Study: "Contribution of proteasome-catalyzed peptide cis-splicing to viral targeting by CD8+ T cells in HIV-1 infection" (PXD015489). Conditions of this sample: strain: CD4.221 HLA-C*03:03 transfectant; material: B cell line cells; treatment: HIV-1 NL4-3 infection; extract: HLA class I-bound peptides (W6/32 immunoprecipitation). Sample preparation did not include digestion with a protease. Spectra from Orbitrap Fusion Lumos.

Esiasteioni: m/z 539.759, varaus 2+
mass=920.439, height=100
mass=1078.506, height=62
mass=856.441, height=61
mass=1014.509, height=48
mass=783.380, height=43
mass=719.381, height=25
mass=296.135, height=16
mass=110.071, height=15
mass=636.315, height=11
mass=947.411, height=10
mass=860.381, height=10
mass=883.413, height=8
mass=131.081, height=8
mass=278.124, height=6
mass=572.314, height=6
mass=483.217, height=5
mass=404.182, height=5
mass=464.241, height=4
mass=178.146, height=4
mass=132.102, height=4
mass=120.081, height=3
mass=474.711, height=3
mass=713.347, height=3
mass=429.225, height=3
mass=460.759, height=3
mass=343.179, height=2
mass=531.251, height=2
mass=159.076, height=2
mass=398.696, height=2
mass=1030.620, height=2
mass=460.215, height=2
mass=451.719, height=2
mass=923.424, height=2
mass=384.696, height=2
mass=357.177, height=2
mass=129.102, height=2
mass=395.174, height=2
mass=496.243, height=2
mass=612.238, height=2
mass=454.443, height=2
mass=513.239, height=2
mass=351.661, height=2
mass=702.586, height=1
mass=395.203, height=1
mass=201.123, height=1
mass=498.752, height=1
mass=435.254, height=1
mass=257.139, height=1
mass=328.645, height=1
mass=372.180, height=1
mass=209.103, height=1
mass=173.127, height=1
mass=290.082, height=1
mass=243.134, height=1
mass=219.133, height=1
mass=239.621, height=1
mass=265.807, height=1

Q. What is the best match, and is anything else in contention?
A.
1. SAHFRNM[+15.9949]SL: 0.99

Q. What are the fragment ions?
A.
  920.44 y7+
  1078.51 precursor+
  856.44 y7-CH4SO+
  783.38 y6+
  719.38 y6-CH4SO+
  296.14 b3+
  110.07 imm. H
  636.32 y5+
  947.41 b8+
  860.38 b7+
  883.41 b8-CH4SO+
  131.08 a2+
  278.12 b3-H2O+
  572.31 y5-CH4SO+
  464.24 y8-CH4SO++
  132.10 y1+
  120.08 imm. F
  713.35 b6+
  159.08 b2+
  451.72 y7-H2O++
  357.18 b6++
  496.24 y8++
  201.12 y2-H2O+
  209.10 int AH
  219.13 y2+

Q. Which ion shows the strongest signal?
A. The ion y7+ accounts for m/z 920.439: the last 7 residues (HFRNMSL), charge 1+.

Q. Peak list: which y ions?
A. y1, y2, y5, y6, y7 and y8.

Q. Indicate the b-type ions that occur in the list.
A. b2, b3, b6, b7 and b8.